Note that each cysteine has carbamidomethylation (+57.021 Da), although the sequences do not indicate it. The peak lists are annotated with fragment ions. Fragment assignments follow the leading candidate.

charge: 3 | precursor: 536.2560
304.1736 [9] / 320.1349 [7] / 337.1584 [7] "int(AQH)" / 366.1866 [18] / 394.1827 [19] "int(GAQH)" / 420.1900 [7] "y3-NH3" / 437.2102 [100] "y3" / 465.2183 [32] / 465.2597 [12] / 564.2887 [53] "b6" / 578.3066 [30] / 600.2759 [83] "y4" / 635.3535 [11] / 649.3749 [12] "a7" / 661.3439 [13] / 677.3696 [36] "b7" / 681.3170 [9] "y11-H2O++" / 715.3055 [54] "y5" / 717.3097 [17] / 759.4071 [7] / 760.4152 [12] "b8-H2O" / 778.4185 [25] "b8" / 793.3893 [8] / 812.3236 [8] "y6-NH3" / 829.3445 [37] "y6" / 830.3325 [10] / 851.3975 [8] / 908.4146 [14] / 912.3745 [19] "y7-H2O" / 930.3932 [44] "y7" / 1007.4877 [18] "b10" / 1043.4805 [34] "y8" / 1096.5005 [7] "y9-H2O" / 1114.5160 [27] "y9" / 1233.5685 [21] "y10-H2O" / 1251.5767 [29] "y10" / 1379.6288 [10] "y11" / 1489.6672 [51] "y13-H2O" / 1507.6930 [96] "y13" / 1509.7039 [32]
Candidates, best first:
  VGAQHALTNDYFDR [99%]
Calculated monoisotopic mass: 1605.7536 Da
Error: -4.6 ppm
Intensity explained: 78%
Bond coverage: 10 of 13
From protein: Putative pyruvate, phosphate dikinase regulatory protein (CC_0001, Q9AC59)
Location: 148-161
Organism: Caulobacter vibrioides

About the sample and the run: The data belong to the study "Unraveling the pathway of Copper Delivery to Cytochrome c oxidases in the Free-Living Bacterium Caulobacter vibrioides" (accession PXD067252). Sample organism: Caulobacter vibrioides NA1000. Sample details: strain: NA1000; material: whole cells. The sample was digested using trypsin. The instrument in this experiment was timsTOF Pro.